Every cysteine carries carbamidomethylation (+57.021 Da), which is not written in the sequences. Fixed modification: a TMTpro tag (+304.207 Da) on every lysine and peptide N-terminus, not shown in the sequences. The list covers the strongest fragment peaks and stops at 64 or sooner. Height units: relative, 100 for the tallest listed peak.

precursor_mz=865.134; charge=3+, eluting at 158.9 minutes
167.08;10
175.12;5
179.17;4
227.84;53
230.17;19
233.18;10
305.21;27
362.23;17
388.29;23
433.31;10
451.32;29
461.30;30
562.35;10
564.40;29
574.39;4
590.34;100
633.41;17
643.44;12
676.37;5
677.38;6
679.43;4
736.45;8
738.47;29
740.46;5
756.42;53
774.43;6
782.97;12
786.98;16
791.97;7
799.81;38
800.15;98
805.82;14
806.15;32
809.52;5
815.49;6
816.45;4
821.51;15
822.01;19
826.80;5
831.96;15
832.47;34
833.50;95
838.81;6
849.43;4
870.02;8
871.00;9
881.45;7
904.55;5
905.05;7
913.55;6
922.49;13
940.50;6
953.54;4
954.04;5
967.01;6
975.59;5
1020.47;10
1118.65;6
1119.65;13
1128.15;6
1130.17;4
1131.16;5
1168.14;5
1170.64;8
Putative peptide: GVEPS[Phospho]PS[Phospho]PIKPGDIK
Confidence in the match: almost certain
Modifications: phosphorylation on S5 and phosphorylation on S7; Monoisotopic mass: 2592.3787 Da; Intensity explained: 53%; Backbone bonds with an ion: 10 of 14; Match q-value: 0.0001; Source protein: Ubiquitin recognition factor in ER-associated degradation protein 1 (UFD1, Q92890); Taxon: Homo sapiens; Measured neutral mass: 2592.380 Da; Residues the ladder does not order: P4-S7, P8-I9
Fragment matches:
ion	m/z
tag ion	305.21
b1	362.23
a2	433.31
y1	451.32
b2	461.30
a3	562.35
y2	564.40
b3	590.34
y6^2	633.41
internal-PIK	643.44
y3	679.43
y4	736.45
y8^2	738.47
b5-H3PO4	756.42
y5-H2O	815.49
y10-H3PO4^2	821.51
y10-H3PO4^2+i	822.01
b10-H3PO4^2	831.96
p-H3PO4^3	832.47
y5	833.50
y12-H3PO4^2	953.54
y12-H3PO4^2+i	954.04
b7-H3PO4	1020.47

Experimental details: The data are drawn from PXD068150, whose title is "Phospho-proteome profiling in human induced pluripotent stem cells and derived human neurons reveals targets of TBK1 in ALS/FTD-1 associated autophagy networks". The sample was prepared from Homo sapiens. The study identifies TBK1 phosphorylation targets linked to ALS/FTD by comparing isogenic induced pluripotent stem cell lines with different TBK1 genotypes, both as proliferating stem cells and as induced excitatory neurons. Samples were multiplexed with TMTpro 18-plex labels and analysed by phosphoproteomics normalised to protein abundance. Sample conditions: method: TMTpro 18-plex, Orbitrap HCD MS2. The proteins were cleaved with trypsin. Fragmentation was done with HCD.